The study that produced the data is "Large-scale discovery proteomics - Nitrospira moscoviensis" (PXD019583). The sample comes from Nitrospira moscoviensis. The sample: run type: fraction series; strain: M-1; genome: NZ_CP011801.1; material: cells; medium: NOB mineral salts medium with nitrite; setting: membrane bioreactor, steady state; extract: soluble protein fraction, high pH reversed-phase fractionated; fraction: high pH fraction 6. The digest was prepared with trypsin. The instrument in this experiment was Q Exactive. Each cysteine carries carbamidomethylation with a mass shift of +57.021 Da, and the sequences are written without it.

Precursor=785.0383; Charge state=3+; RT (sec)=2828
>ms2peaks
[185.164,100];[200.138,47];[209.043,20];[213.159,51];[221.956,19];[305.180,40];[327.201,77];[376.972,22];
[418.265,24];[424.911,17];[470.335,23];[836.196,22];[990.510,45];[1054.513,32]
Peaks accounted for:
  185.164 a2
  327.201 b3
  213.159 b2
  305.180 y3
  1054.513 y10
  418.265 y4
Match: IVNISSDGTHM[+15.9949]GAPGM[+15.9949]TAYLGTK (low, 60%)
Measured neutral mass: 2352.093 Da